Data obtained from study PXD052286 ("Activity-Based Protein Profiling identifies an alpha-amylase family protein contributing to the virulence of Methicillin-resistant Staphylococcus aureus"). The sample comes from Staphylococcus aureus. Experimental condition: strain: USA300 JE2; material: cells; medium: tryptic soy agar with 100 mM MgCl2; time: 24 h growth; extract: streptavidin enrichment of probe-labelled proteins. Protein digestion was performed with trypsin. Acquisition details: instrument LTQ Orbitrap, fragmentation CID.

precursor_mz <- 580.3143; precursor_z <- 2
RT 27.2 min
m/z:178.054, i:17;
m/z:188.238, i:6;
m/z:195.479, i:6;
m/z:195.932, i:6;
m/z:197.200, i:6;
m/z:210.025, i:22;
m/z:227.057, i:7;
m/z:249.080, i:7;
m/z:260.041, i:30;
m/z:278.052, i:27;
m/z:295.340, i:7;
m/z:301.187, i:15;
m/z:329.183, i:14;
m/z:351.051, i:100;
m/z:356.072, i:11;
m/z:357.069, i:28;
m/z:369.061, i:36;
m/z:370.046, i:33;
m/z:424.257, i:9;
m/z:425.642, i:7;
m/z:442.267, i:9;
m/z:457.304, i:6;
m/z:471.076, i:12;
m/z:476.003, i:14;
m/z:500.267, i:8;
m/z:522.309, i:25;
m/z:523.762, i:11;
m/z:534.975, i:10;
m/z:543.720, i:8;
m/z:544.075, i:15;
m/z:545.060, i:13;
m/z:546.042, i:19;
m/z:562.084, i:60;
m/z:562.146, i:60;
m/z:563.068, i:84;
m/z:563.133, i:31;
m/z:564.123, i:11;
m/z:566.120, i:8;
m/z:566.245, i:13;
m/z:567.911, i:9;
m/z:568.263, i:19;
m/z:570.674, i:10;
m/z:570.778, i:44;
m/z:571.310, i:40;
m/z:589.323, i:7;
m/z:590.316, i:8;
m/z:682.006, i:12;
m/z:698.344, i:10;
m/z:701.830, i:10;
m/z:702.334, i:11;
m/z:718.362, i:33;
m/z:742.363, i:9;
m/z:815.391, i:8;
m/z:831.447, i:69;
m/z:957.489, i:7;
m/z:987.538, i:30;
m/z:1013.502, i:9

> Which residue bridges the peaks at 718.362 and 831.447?
The match is leucine or isoleucine (L/I): gap 113.085, residue mass 113.084.

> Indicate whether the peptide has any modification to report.
The answer is no.

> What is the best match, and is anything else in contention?
ATGVLEDDIVK [99%]

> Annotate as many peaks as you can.
a4 = 301.187 | b4 = 329.183 | b5-H2O = 424.257 | b5 = 442.267 | b6 = 571.310 | y5 = 589.323 | y6 = 718.362 | y7 = 831.447 | y9 = 987.538

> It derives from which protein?
isochorismate synthase (entC, A0A2Y8P147), residues 2 to 12 (shared; other genes: 7).

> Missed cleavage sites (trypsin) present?
None were missed.